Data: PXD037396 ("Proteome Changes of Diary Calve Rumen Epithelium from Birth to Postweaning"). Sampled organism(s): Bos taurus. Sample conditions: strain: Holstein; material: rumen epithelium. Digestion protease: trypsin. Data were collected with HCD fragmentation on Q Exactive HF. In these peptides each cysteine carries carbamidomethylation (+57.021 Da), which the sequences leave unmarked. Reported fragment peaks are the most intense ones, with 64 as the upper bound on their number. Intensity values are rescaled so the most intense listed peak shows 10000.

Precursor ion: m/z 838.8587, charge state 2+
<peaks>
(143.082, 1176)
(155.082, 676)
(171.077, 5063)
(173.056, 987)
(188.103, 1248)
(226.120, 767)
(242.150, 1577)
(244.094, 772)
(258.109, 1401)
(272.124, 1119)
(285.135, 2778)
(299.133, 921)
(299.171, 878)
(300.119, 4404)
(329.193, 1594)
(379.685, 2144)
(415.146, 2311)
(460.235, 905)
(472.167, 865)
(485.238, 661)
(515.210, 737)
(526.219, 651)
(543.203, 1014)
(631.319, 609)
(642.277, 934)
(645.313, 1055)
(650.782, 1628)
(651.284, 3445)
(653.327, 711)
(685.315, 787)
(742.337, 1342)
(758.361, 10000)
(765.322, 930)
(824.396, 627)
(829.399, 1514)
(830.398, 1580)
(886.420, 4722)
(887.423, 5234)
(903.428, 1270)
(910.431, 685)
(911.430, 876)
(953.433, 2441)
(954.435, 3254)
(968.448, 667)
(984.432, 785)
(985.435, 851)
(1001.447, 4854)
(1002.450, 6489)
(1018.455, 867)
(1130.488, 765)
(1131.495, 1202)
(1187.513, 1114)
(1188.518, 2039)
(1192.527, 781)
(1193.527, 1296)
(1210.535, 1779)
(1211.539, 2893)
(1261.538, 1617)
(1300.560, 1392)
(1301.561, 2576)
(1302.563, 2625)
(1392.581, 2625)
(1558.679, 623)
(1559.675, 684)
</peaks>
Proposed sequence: FHMNEDGQSPSSQGR
Confidence in the match: good
Competing matches: none
Modified residues: none
Formula: C67H101N23O26S
Calculated monoisotopic mass: 1675.7009 Da
Precursor mass error: +1.2 ppm
Explained intensity: 9%
Taxon: Bos taurus
Stretches of unproven order: N4-E5, G7-S9, P10-R15
Interpreted peaks: 631.319 -> y6, 903.428 -> y9 +GQS, 1018.455 -> y10 +D, 1261.538 -> y12 +NE, 1392.581 -> y13 +M, 765.322 -> y14(2+) +H, 285.135 -> b2 +FH